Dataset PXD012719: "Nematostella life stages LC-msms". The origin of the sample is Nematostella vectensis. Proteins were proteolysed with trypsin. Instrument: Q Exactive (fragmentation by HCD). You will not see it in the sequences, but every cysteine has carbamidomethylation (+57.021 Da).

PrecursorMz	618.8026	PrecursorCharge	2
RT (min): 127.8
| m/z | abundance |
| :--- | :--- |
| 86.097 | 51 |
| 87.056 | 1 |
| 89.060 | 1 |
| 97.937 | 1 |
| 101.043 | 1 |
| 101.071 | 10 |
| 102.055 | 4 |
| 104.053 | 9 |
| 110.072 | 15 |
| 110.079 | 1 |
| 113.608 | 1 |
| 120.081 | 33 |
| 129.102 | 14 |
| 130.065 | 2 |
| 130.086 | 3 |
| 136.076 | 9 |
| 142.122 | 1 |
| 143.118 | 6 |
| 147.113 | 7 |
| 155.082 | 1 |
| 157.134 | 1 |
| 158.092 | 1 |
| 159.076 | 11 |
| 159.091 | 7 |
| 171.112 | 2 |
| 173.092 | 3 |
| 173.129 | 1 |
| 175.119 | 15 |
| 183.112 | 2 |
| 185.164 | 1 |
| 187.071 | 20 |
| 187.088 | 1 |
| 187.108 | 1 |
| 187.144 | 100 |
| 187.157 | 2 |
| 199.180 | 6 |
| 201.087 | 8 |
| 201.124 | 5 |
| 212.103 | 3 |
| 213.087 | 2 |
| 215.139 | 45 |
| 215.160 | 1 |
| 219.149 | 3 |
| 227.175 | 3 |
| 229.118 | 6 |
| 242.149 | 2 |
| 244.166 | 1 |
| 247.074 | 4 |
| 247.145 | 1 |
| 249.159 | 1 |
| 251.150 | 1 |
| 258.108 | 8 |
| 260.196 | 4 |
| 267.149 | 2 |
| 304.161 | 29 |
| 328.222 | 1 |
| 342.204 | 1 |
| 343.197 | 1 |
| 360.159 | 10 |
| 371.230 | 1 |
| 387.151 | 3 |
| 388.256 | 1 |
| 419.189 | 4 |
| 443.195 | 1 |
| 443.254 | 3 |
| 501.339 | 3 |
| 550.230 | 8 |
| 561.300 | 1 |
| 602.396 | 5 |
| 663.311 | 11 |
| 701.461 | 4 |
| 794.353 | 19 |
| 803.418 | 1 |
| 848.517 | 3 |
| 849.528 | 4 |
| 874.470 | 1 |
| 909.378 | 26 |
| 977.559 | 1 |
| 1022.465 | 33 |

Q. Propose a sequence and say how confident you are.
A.
1. TLLDMLMDER (99%)

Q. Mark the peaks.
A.
175.119  y1
304.161  y2
419.189  y3
550.230  y4
663.311  y5
794.353  y6
909.378  y7
1022.465  y8
215.139  b2
328.222  b3
443.254  b4
158.092  y1-NH3
187.144  a2
199.180  LL-CO internal
201.124  LD-CO internal
227.175  LL internal
229.118  LD internal
247.074  DM internal
342.204  LLD internal
360.159  LDM internal
86.097  immonium L/I
102.055  immonium E
104.053  immonium M
Another precursor seems to contribute: DAAEFVTIQLK [z=2] - y1 147.113, b2 187.071, b3 258.108, y2 260.196, b4 387.151, y3 388.256, y4 501.339